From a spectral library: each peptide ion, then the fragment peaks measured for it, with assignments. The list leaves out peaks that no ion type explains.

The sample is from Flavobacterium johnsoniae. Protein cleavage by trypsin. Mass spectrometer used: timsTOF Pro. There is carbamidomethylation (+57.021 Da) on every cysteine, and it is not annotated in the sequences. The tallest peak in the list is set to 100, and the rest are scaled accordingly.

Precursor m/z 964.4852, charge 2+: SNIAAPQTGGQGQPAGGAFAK
- <315.172, 7.4> [b3+]
- <365.215, 3.9> [y3+]
- <440.209, 3.8> [b5-NH3+]
- <457.246, 20.9> [b5+]
- <554.295, 4.9> [b6+]
- <682.349, 7.8> [b7+]
- <718.395, 18.0> [y8+]
- <727.366, 5.8> [y16-H2O++]
- <736.370, 2.9> [y16++]
- <1031.522, 5.5> [y11+]
- <1145.582, 2.4> [y13+]
- <1378.658, 5.2> [b15+]
- <1471.731, 5.4> [y16+]
- <1542.756, 31.5> [y17+]
- <1613.827, 4.7> [y18+]
- <1927.963, 100.0> [precursor+]
P(correct): 0.99

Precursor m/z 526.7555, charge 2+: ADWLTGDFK
- <294.180, 15.1> [y2+]
- <302.114, 2.5> [internal DW]
- <345.152, 2.5> [a3+]
- <355.140, 11.1> [b3-H2O+]
- <373.153, 16.1> [b3+]
- <409.208, 11.2> [y3+]
- <448.220, 2.1> [y4-H2O+]
- <466.227, 31.2> [y4+]
- <486.238, 4.1> [b4+]
- <549.269, 4.4> [y5-H2O+]
- <567.278, 100.0> [y5+]
- <587.282, 3.1> [b5+]
- <662.356, 8.7> [y6-H2O+]
- <680.362, 98.0> [y6+]
- <741.319, 4.1> [b7-H2O+]
- <848.424, 3.9> [y7-H2O+]
- <866.442, 43.5> [y7+]
- <981.464, 5.8> [y8+]
P(correct): 0.99

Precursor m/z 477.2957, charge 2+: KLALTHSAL
- <239.112, 8.1> [internal TH]
- <409.220, 10.3> [y4-H2O+]
- <423.233, 19.4> [internal ALTH]
- <427.234, 36.2> [y4+]
- <468.289, 11.9> [precursor-H2O++]
- <509.341, 29.2> [b5-H2O+]
- <510.268, 40.6> [y5-H2O+]
- <527.360, 7.6> [b5+]
- <528.283, 35.2> [y5+]
- <623.344, 14.1> [y6-H2O+]
- <636.416, 22.5> [a6+]
- <641.363, 22.9> [y6+]
- <647.392, 24.2> [b6-NH3+]
- <664.414, 58.6> [b6+]
- <694.384, 33.7> [y7-H2O+]
- <712.397, 99.2> [y7+]
- <733.447, 51.0> [b7-H2O+]
- <751.449, 16.5> [b7+]
- <804.471, 34.3> [b8-H2O+]
- <807.471, 18.4> [y8-H2O+]
- <822.483, 21.4> [b8+]
- <825.484, 68.8> [y8+]
- <953.576, 100.0> [precursor+]
P(correct): 0.99